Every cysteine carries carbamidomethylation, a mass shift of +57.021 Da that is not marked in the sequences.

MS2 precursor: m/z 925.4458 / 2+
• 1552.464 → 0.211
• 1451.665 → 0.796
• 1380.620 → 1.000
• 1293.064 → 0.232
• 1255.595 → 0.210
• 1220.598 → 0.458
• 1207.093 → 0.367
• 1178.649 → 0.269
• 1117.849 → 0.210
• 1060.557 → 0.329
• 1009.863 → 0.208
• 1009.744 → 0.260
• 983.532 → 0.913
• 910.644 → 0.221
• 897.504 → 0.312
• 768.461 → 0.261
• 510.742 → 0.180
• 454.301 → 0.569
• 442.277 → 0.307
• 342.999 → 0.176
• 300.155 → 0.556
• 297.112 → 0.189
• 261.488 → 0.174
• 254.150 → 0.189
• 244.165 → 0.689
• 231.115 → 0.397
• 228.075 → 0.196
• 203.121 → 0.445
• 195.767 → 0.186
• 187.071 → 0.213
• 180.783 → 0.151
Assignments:
244.165 y2 +PK
454.301 y4 +PL
768.461 y8
897.504 y9 +E
1060.557 y10 +Y
1220.598 y11 +C
1380.620 y12 +C
1451.665 y13 +A
187.071 b2 +EG
300.155 b3 +L
Interpretation: EGLVACCYEGSGLPLPK
Confidence: confident
Modified residues: only the fixed ones
Calculated monoisotopic mass: 1848.8750 Da
Share of listed intensity explained: 48%
Bond coverage: 10 of 16
Observed mass: 1848.877 Da

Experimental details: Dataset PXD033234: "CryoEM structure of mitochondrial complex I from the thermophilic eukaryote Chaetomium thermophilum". The analysed material came from Thermochaetoides thermophila. Conditions of this sample: material: purified mitochondrial complex I. The digesting enzyme was trypsin. The instrument was Orbitrap Fusion Lumos, and the fragmentation method was HCD.